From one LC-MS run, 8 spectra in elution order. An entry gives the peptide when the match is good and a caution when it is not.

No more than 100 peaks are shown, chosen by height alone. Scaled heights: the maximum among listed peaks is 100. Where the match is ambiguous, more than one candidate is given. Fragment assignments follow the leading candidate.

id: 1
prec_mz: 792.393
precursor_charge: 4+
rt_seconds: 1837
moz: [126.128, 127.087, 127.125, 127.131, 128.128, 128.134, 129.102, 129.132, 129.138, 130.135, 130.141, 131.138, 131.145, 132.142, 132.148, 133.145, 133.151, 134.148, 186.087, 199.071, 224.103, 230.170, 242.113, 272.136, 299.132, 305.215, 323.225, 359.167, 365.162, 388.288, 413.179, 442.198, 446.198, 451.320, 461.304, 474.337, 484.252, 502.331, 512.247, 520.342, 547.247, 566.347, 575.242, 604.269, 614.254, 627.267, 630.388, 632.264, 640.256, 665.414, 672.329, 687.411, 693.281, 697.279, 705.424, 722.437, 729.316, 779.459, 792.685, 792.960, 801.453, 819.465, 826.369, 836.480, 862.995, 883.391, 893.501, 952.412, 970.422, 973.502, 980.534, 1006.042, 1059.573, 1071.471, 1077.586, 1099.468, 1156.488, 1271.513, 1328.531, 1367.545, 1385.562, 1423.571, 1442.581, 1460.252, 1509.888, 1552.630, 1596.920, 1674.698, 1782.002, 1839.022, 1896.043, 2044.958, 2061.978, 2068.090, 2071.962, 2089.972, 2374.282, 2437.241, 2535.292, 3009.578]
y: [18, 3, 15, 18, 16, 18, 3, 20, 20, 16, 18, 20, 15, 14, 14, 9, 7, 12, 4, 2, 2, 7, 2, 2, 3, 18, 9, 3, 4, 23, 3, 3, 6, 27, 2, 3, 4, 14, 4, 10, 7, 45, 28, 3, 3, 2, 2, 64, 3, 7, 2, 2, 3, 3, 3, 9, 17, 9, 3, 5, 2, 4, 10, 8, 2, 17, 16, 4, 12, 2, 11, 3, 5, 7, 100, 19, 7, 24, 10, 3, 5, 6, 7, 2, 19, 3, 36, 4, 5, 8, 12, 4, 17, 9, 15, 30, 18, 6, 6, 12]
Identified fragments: 126.128 reporter ion, 127.125 reporter ion, 127.131 reporter ion, 128.128 reporter ion, 128.134 reporter ion, 129.132 reporter ion, 129.138 reporter ion, 130.135 reporter ion, 130.141 reporter ion, 131.138 reporter ion, 131.145 reporter ion, 132.142 reporter ion, 132.148 reporter ion, 133.145 reporter ion, 133.151 reporter ion, 134.148 reporter ion, 186.087 int GQ, 224.103 int PGS-H2O, 242.113 int PGS, 272.136 b2, 305.215 tag ion, 359.167 b3, 365.162 b7²⁺, 413.179 int PSGGGG, 442.198 b9²⁺, 446.198 b4, 451.320 y1, 502.331 int SK(tmtpro)-H2O, 520.342 int SK(tmtpro), 547.247 a5, 566.347 y2, 575.242 b5, 604.269 a6, 614.254 b6-H2O, 632.264 b6, 665.414 y3, 693.281 b15²⁺, 705.424 int GQSK(tmtpro), 722.437 y4, 729.316 b7, 779.459 y5, 826.369 b8, 836.480 y6, 862.995 y12²⁺, 883.391 b9, 893.501 y7, 952.412 b10-H2O, 970.422 b10, 980.534 y8, 1006.042 y16²⁺, 1059.573 y9-H2O, 1071.471 a11, 1077.586 y9, 1099.468 b11, 1156.488 b12, 1271.513 b13, 1328.531 b14, 1367.545 b15-H2O, 1385.562 b15, 1442.581 b16, 1509.888 y10, 1552.630 b17-H2O, 1596.920 y11, 1782.002 y13, 1839.022 y14, 1896.043 y15, 2061.978 a19, 2068.090 y17, 2071.962 b19-H2O, 2089.972 b19, 2535.292 y22
Candidate: RDSSEGPPGSEGDGGGQSK(tmtpro)PSGGGGVDK(tmtpro)
Posterior probability: 99%
Protein's organism: Rattus norvegicus
Order not fixed by the main ion series: R1-D2

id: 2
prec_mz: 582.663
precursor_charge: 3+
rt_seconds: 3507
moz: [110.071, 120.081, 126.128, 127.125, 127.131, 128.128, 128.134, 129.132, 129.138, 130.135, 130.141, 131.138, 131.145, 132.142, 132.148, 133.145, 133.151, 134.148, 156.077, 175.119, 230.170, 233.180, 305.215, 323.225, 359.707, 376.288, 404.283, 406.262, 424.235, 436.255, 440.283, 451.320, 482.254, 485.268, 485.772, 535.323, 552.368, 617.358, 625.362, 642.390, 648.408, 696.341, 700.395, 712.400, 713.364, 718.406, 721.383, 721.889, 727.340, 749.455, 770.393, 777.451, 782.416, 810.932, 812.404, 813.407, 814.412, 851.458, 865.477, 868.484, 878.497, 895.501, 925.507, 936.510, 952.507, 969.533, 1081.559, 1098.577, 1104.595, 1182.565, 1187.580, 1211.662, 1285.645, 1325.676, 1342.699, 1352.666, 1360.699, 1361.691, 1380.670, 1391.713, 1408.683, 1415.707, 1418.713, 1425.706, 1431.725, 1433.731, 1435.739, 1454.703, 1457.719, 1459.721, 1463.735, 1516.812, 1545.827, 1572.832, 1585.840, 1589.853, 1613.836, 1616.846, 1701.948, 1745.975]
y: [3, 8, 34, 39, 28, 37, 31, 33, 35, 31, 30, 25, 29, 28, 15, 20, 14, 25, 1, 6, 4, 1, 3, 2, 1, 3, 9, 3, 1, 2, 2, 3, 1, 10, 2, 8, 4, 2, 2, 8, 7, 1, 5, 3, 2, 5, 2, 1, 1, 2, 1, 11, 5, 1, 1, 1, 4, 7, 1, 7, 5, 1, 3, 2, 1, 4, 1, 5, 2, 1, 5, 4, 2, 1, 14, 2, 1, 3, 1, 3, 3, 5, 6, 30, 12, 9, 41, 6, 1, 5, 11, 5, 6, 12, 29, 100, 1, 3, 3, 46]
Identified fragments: nothing assigned
Candidate: no peptide assigned

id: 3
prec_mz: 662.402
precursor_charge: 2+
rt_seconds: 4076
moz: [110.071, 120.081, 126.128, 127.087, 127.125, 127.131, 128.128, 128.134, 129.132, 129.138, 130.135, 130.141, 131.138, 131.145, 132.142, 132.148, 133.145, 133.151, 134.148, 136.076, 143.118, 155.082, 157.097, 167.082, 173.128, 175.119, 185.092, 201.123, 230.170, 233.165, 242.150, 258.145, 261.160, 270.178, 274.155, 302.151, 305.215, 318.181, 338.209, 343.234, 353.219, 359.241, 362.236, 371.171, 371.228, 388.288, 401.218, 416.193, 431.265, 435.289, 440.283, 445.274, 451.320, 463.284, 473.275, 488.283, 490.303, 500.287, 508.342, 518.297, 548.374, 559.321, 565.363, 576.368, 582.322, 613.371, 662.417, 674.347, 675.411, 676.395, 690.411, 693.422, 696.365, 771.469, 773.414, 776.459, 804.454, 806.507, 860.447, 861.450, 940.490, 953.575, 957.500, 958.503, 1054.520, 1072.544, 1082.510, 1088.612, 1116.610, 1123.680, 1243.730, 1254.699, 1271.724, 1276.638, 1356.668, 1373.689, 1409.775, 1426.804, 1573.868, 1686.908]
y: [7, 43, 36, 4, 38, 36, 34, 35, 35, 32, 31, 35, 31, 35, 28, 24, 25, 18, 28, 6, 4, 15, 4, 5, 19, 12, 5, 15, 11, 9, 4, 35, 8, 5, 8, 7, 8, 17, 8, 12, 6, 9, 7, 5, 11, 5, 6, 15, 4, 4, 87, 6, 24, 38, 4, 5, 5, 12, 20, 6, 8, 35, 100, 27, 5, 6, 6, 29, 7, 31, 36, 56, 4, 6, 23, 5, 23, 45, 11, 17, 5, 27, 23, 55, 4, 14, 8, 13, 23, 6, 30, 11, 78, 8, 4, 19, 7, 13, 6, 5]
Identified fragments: 120.081 immonium F, 126.128 reporter ion, 127.125 reporter ion, 127.131 reporter ion, 128.128 reporter ion, 128.134 reporter ion, 129.132 reporter ion, 129.138 reporter ion, 130.135 reporter ion, 130.141 reporter ion, 131.138 reporter ion, 131.145 reporter ion, 132.142 reporter ion, 132.148 reporter ion, 133.145 reporter ion, 133.151 reporter ion, 134.148 reporter ion, 173.128 a2, 201.123 b2, 258.145 b3, 305.215 tag ion, 318.181 int GLF, 343.234 a4, 353.219 b4-H2O, 371.228 b4, 431.265 int GLFL, 451.320 y1, 490.303 a5, 500.287 b5-H2O, 508.342 y2, 518.297 b5, 565.363 y3, 613.371 b6-H2O, 675.411 y4-H2O, 676.395 y4-NH3, 693.422 y4, 806.507 y5, 953.575 y6, 1123.680 y8
Candidate: TVGLFLQGGK(tmtpro)
Posterior probability: 99%
Protein's organism: Rattus norvegicus
Order not fixed by the main ion series: T1-V2

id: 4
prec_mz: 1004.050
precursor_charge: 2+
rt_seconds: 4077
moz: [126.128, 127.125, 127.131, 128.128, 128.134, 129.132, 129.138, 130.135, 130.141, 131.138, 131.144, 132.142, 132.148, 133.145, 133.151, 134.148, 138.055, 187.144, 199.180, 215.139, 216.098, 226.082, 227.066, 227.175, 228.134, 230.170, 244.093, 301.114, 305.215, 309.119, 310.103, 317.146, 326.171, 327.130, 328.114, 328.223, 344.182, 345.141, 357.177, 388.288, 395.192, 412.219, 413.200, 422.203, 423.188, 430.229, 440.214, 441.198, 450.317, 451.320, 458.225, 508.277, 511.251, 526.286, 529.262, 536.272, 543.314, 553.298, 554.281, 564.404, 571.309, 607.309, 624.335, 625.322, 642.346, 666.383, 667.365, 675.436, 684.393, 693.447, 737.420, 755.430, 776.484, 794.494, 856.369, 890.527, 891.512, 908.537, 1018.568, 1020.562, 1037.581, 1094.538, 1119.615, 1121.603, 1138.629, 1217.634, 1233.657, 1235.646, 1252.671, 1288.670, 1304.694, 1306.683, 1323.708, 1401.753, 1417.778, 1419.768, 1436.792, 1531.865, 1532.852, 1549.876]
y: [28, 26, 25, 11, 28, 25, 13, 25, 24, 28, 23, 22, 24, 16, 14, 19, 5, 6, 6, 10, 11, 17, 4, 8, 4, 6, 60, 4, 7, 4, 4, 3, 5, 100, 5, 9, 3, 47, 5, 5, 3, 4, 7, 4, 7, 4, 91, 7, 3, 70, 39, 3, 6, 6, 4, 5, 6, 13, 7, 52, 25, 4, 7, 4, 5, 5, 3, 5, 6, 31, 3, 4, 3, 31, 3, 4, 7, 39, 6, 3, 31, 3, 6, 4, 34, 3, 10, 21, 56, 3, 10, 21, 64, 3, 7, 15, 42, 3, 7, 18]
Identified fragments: 126.128 reporter ion, 127.125 reporter ion, 127.131 reporter ion, 128.128 reporter ion, 128.134 reporter ion, 129.132 reporter ion, 129.138 reporter ion, 130.135 reporter ion, 130.141 reporter ion, 131.138 reporter ion, 131.144 reporter ion, 132.142 reporter ion, 132.148 reporter ion, 133.145 reporter ion, 133.151 reporter ion, 134.148 reporter ion, 187.144 int TI-CO, 199.180 int II-CO, 215.139 int TI, 216.098 a2, 226.082 b2-H2O, 227.066 b2-NH3, 227.175 int II, 244.093 b2, 305.215 tag ion, 317.146 a3, 326.171 int ETI-H2O, 327.130 b3-H2O, 328.114 b3-NH3, 328.223 int TII, 344.182 int ETI, 345.141 b3, 430.229 a4, 440.214 b4-H2O, 441.198 b4-NH3, 451.320 y1, 458.225 b4, 543.314 a5, 553.298 b5-H2O, 554.281 b5-NH3, 564.404 y2, 571.309 b5, 666.383 b6-H2O, 667.365 b6-NH3, 675.436 y3-H2O, 684.393 b6, 693.447 y3, 737.420 b7-H2O, 755.430 b7, 776.484 y4-H2O, 794.494 y4, 890.527 y5-H2O, 891.512 y5-NH3, 908.537 y5, 1020.562 y6-NH3, 1037.581 y6, 1121.603 y7-NH3, 1138.629 y7, 1235.646 y8-NH3, 1252.671 y8, 1306.683 y9-NH3, 1323.708 y9, 1419.768 y10-NH3, 1436.792 y10, 1531.865 y11-H2O, 1532.852 y11-NH3, 1549.876 y11
Candidate: NETIILANTENTELK(tmtpro)
Posterior probability: 99%
Protein's organism: Rattus norvegicus
Order not fixed by the main ion series: N1-E2

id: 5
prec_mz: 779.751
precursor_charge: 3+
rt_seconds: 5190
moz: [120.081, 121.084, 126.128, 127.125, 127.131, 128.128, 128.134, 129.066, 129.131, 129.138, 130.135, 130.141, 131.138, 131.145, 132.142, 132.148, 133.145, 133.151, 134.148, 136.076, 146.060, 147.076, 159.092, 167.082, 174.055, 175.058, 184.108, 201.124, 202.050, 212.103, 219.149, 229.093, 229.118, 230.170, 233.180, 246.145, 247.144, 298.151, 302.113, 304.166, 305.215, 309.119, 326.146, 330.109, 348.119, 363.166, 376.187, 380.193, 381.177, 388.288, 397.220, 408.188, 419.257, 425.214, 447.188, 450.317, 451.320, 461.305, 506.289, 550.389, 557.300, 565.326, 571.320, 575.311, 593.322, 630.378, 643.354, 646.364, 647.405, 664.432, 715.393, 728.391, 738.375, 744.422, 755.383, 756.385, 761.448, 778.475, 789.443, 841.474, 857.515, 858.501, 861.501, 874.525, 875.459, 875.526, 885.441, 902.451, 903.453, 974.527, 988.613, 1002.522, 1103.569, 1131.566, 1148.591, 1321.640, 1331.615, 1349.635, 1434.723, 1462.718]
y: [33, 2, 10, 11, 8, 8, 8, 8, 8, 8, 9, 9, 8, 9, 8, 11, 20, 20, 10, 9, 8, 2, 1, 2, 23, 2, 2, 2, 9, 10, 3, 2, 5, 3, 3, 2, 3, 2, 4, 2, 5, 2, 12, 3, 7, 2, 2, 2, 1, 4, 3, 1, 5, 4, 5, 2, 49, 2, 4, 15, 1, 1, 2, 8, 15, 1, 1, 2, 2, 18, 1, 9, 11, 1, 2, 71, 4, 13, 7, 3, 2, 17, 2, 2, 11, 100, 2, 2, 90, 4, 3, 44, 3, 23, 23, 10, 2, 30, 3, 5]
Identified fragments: 120.081 immonium F, 121.084 immonium F 13C, 126.128 reporter ion, 127.125 reporter ion, 127.131 reporter ion, 128.128 reporter ion, 128.134 reporter ion, 129.131 reporter ion, 129.138 reporter ion, 130.135 reporter ion, 130.141 reporter ion, 131.138 reporter ion, 131.145 reporter ion, 132.142 reporter ion, 132.148 reporter ion, 133.145 reporter ion, 133.151 reporter ion, 134.148 reporter ion, 136.076 immonium Y, 159.092 immonium W, 184.108 int PN-CO, 201.124 int VE-CO, 212.103 int PN, 219.149 int FV-CO, 229.093 int NN, 229.118 int VE, 247.144 int FV, 305.215 tag ion, 326.146 int PNN, 330.109 int EW(diox)-H2O, 348.119 int EW(diox), 376.187 int FVE, 419.257 b1, 425.214 int PNNV, 447.188 int VEW(diox), 451.320 y1, 506.289 b2, 550.389 y2, 565.326 a3, 575.311 b3-H2O, 593.322 b3, 647.405 y3-NH3, 664.432 y3, 728.391 a4, 738.375 b4-H2O, 756.385 b4, 761.448 y4-NH3, 858.501 y5-NH3, 875.459 a5, 875.526 y5, 885.441 b5-H2O, 903.453 b5, 974.527 a6, 988.613 y6, 1002.522 b6, 1103.569 a7, 1131.566 b7, 1321.640 a8, 1331.615 b8-H2O, 1349.635 b8, 1434.723 a9, 1462.718 b9
Candidate: (tmtpro)-NSSYFVEW(diox)IPNNVK(tmtpro)
Posterior probability: 90%
Order not fixed by the main ion series: P10-N11

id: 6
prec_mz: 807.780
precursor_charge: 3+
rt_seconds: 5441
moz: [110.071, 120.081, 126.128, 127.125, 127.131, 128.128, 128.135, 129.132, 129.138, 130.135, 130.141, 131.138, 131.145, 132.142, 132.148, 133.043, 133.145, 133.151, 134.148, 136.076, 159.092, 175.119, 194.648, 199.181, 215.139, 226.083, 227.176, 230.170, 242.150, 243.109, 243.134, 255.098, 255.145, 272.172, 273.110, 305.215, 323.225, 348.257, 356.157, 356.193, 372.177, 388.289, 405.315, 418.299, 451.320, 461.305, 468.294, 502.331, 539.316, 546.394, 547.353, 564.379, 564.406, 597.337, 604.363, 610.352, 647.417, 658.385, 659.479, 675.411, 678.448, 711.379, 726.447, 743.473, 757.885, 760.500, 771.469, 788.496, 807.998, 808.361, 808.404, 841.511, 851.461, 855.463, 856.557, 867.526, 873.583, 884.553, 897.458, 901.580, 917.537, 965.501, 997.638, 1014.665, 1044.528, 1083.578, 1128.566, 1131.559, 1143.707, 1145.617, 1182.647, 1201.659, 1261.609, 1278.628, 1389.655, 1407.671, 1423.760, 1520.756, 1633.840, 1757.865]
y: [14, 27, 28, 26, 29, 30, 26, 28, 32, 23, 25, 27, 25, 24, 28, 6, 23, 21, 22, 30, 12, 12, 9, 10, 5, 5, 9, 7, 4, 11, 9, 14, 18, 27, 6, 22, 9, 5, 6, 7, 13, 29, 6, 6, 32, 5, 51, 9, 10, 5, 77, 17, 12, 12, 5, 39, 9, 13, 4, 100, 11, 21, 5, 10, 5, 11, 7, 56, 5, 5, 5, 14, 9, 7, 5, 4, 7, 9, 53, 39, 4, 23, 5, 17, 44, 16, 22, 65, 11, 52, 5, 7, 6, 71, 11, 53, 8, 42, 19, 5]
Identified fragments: 120.081 immonium F, 126.128 reporter ion, 127.125 reporter ion, 127.131 reporter ion, 128.128 reporter ion, 128.135 reporter ion, 129.132 reporter ion, 129.138 reporter ion, 130.135 reporter ion, 130.141 reporter ion, 131.138 reporter ion, 131.145 reporter ion, 132.142 reporter ion, 132.148 reporter ion, 133.145 reporter ion, 133.151 reporter ion, 134.148 reporter ion, 159.092 immonium W, 175.119 y1, 199.181 int LL-CO, 215.139 int LE-CO, 227.176 int LL, 242.150 int QL, 243.109 int NQ, 243.134 int LE, 255.145 y2-NH3, 272.172 y2, 305.215 tag ion, 356.193 y6²⁺, 405.315 a1, 468.294 y4, 547.353 b2, 597.337 y5, 647.417 a3, 658.385 b3-NH3, 675.411 b3, 711.379 y6, 760.500 a4, 771.469 b4-NH3, 788.496 b4, 873.583 a5, 884.553 b5-NH3, 897.458 y7, 901.580 b5, 997.638 b6-NH3, 1014.665 b6, 1044.528 y8, 1131.559 y9, 1143.707 b7, 1261.609 y10-NH3, 1278.628 y10, 1389.655 y11-H2O, 1407.671 y11, 1520.756 y12, 1633.840 y13
Candidate: K(tmtpro)NQLLLEFSFWNEPVPR
Posterior probability: 85%
Other contenders: (tmtpro)-KNQLLLEFSFWNEPVPR (15%)
Order not fixed by the main ion series: K1-N2, P14-V15

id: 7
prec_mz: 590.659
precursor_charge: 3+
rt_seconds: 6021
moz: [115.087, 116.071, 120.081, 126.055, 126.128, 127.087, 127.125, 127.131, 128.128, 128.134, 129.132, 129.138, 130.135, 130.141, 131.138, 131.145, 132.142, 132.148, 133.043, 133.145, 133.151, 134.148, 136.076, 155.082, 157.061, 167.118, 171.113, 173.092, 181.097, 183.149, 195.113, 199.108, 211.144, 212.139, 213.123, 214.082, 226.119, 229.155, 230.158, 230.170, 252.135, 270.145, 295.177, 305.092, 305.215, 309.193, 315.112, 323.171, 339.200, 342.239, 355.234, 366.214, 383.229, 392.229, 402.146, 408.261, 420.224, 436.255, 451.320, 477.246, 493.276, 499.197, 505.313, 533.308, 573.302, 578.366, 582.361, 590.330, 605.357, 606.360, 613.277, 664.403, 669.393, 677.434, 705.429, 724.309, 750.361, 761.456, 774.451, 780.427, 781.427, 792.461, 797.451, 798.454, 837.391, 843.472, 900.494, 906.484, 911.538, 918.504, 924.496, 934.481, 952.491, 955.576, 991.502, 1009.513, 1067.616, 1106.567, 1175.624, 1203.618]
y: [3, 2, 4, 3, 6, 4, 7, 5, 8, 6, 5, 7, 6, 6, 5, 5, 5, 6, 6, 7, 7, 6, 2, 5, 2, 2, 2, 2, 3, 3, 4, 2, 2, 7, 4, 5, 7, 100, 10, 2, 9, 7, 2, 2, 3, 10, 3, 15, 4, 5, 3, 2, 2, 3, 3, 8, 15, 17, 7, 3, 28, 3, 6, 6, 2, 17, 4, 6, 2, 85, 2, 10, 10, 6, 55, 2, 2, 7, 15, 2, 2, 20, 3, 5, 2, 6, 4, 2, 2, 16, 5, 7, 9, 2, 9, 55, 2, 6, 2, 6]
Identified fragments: 126.128 reporter ion, 127.087 int GP-CO, 127.125 reporter ion, 127.131 reporter ion, 128.128 reporter ion, 128.134 reporter ion, 129.132 reporter ion, 129.138 reporter ion, 130.135 reporter ion, 130.141 reporter ion, 131.138 reporter ion, 131.145 reporter ion, 132.142 reporter ion, 132.148 reporter ion, 133.043 immonium C(cam), 133.145 reporter ion, 133.151 reporter ion, 134.148 reporter ion, 155.082 int GP, 167.118 int PP-CO, 171.113 int GL, 195.113 int PP, 211.144 y2-H2O, 226.119 int PQ, 229.155 y2, 230.158 y2 13C, 252.135 int GPP, 305.092 int SC(cam)G, 305.215 tag ion, 315.112 int C(cam)GP, 323.171 int PPQ, 339.200 int PQL, 342.239 y3, 402.146 int SC(cam)GP, 408.261 a1, 420.224 int PPPQ, 436.255 b1, 493.276 b2, 533.308 int PPPQL, 578.366 a3, 606.360 b3, 664.403 y6, 677.434 a4, 705.429 b4, 761.456 y7, 774.451 b5-H2O, 792.461 b5, 924.496 a6, 934.481 b6-H2O, 952.491 b6, 991.502 b7-H2O, 1009.513 b7, 1106.567 b8, 1175.624 a9, 1203.618 b9
Candidate: (tmtpro)-MGLVSC(cam)GPPPQLPL
Posterior probability: 99%
Protein's organism: Rattus norvegicus
Cleavage: one end was not made by the enzyme
Order not fixed by the main ion series: P10-Q11, P13-L14

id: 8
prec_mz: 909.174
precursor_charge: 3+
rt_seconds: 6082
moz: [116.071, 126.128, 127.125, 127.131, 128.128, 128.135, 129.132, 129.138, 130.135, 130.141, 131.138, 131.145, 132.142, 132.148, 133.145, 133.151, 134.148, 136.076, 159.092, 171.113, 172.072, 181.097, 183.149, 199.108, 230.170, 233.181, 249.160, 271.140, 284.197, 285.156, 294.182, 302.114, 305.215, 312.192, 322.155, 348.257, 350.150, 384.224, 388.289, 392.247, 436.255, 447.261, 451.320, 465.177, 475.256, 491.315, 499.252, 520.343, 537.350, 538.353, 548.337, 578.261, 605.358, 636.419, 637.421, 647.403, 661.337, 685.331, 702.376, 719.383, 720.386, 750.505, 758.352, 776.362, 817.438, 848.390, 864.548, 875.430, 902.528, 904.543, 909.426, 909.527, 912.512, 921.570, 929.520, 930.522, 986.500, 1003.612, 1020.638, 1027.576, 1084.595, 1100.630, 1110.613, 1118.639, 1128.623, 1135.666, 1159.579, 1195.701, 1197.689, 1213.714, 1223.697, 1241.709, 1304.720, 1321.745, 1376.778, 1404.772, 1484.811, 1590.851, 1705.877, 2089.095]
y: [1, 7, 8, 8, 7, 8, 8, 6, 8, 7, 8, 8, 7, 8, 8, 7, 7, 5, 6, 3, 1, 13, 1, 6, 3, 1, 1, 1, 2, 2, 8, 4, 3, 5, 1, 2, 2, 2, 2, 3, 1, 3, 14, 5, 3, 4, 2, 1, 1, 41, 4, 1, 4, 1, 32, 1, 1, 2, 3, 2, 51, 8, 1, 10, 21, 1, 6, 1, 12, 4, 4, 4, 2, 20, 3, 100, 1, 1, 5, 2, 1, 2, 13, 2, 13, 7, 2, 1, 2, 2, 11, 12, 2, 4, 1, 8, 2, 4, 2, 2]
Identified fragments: 126.128 reporter ion, 127.125 reporter ion, 127.131 reporter ion, 128.128 reporter ion, 128.135 reporter ion, 129.132 reporter ion, 129.138 reporter ion, 130.135 reporter ion, 130.141 reporter ion, 131.138 reporter ion, 131.145 reporter ion, 132.142 reporter ion, 132.148 reporter ion, 133.145 reporter ion, 133.151 reporter ion, 134.148 reporter ion, 136.076 immonium Y, 159.092 immonium W, 171.113 int PT-CO, 172.072 int GN, 181.097 int PT-H2O, 199.108 int PT, 271.140 int VGN, 285.156 int GNL, 294.182 int LPT-H2O, 302.114 int WD, 305.215 tag ion, 312.192 int LPT, 322.155 int YW-CO, 350.150 int YW, 384.224 int VGNL, 392.247 b1, 451.320 y1, 465.177 int YWD, 475.256 int PTLY, 491.315 b2, 520.343 a3, 538.353 y2, 548.337 b3, 578.261 int LYWD, 605.358 b4, 637.421 y3, 661.337 int PTLYW, 702.376 b5-H2O, 720.386 b5, 750.505 y4, 776.362 int PTLYWD, 817.438 b6, 864.548 y5, 902.528 a7, 904.543 y6-NH3, 912.512 b7-H2O, 921.570 y6, 930.522 b7, 1003.612 y7-NH3, 1020.638 y7, 1027.576 b8, 1100.630 a9, 1110.613 b9-H2O, 1118.639 y8-NH3, 1128.623 b9, 1135.666 y8, 1213.714 a10, 1223.697 b10-H2O, 1241.709 b10, 1304.720 y9-NH3, 1321.745 y9, 1376.778 a11, 1404.772 b11, 1484.811 y10, 1590.851 b12, 1705.877 b13, 2089.095 b17
Candidate: (tmtpro)-SVGGDPLPTLYWDVGNLVSK(tmtpro)
Posterior probability: 99%
Cleavage: one end was not made by the enzyme
Order not fixed by the main ion series: none

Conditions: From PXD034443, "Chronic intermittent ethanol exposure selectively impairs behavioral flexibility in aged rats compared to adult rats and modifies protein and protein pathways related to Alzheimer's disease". Biological source: Rattus norvegicus. The sample: material: hippocampus; time: young adult (8 weeks old at start); tmt mix: ethanol gavage and water gavage rats; fraction: 11. Digestion was done with trypsin. The instrument was Q Exactive HF.